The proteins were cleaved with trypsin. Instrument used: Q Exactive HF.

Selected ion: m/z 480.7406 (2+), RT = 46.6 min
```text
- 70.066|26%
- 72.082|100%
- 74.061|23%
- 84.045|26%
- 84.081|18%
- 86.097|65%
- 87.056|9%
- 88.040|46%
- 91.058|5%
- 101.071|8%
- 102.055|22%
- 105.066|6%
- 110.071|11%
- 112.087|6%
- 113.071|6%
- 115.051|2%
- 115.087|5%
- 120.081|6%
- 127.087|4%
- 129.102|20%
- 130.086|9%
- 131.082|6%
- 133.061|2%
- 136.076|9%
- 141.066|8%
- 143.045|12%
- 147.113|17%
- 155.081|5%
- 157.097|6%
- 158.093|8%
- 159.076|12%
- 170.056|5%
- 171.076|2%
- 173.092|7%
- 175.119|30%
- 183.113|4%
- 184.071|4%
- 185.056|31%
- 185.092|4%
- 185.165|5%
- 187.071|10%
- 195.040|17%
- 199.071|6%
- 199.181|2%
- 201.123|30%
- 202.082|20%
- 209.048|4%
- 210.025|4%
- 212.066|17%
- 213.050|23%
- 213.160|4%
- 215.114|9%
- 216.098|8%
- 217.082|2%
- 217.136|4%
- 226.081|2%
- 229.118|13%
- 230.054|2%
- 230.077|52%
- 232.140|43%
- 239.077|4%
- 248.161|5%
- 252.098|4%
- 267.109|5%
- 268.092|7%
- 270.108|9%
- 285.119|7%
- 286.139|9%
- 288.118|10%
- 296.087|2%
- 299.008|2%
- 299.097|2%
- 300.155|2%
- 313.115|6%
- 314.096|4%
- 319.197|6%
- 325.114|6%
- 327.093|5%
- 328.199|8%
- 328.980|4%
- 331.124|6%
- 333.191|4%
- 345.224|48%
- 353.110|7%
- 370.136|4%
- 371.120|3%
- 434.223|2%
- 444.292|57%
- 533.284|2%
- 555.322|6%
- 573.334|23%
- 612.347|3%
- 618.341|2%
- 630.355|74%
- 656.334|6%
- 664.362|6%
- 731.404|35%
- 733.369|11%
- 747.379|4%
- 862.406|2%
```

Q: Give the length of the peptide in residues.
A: A total of 9 residues.

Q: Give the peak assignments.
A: y1+ +R at 175.119, y2+ +G at 232.140, y3+ +L at 345.224, y4+ +V at 444.292, y5+ +E at 573.334, y6+ +G at 630.355, y7+ +T at 731.404, b2+ +DN at 230.077, b3+ +T at 331.124, y1-NH3+ at 158.093, y2-NH3+ at 215.114, y3-NH3+ at 328.199, y5-H2O+ at 555.322, y6-H2O+ at 612.347, b2-H2O+ at 212.066, b2-NH3+ at 213.050, b3-H2O+ at 313.115, b3-NH3+ at 314.096, b4-H2O+ at 370.136, b4-NH3+ at 371.120, a1+ at 88.040, a2+ at 202.082, internal TG-CO at 131.082, internal TG-H2O at 141.066, internal TG at 159.076, internal VL-CO at 185.165, internal GE at 187.071, internal EV-CO at 201.123, internal VL at 213.160, internal NT at 216.098, internal EV at 229.118, internal TGE-H2O at 270.108, internal GEV at 286.139, internal TGE at 288.118, imm V at 72.082, imm T at 74.061, imm E-H2O at 84.045, imm L/I at 86.097, imm N at 87.056, imm E at 102.055, imm R-NH3 at 112.087

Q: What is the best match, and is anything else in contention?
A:
1. DNTGEVLGR (0.99)

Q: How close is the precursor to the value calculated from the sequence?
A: -0.6 ppm, based on a calculated m/z of 480.7409.

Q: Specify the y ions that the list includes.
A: y1, y2, y3, y4, y5, y6 and y7.